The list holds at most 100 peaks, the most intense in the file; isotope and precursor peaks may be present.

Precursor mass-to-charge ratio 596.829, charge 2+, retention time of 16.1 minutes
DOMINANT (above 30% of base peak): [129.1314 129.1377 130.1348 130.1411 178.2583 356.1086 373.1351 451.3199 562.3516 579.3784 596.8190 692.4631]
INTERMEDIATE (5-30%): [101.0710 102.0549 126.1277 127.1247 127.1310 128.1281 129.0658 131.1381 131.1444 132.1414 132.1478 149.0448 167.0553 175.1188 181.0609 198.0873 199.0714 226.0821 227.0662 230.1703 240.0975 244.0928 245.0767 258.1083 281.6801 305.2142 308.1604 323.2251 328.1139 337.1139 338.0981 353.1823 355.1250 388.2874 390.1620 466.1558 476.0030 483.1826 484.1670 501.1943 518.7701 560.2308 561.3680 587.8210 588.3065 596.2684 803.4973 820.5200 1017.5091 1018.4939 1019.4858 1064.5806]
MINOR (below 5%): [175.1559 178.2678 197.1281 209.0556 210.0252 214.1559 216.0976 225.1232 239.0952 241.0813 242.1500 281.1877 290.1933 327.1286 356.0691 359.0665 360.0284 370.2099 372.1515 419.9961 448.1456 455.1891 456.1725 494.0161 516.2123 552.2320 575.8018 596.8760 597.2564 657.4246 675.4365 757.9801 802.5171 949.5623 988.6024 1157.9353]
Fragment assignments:
  451.3199 y1+ +K(+304.21)
  579.3784 y2+ +Q
  692.4631 y3+ +L
  820.5200 y4+ +Q
  949.5623 y5+ +E
  1064.5806 y6+ +D
  244.0928 b2+ +QD
  373.1351 b3+ +E
  501.1943 b4+ +Q
  561.3680 y2-H2O+
  562.3516 y2-NH3+
  675.4365 y3-NH3+
  803.4973 y4-NH3+
  226.0821 b2-H2O+
  227.0662 b2-NH3+
  355.1250 b3-H2O+
  356.1086 b3-NH3+
  483.1826 b4-H2O+
  484.1670 b4-NH3+
  101.0710 a1+
  216.0976 a2+
  587.8210 precursor-H2O++
  214.1559 internal QL-CO
  240.0975 internal EQ-H2O
  242.1500 internal QL
  245.0767 internal DE
  258.1083 internal EQ
  370.2099 internal QLQ
  102.0549 imm(E)
  305.2142 whole tag
  126.1277 reporter
  127.1247 reporter
  127.1310 reporter
  128.1281 reporter
  129.1314 reporter
  129.1377 reporter
  130.1348 reporter
  130.1411 reporter
  131.1381 reporter
  131.1444 reporter
  132.1414 reporter
  132.1478 reporter
Candidates, best first:
  QDEQLQK(+304.21)	confident, 99%
Explained intensity: 69% | Backbone bonds with an ion: 6 of 6 | Source protein: Clathrin light chain A (Clta, O08585) | Species: Mus musculus | Residues the ladder does not order: none

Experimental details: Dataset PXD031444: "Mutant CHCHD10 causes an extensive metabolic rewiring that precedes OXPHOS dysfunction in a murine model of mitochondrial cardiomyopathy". Sample species: Mus musculus. Experimental condition: material: heart. Proteolytic enzyme: trypsin. Mass spectrometer: Orbitrap Fusion Lumos. Fragmentation method: HCD.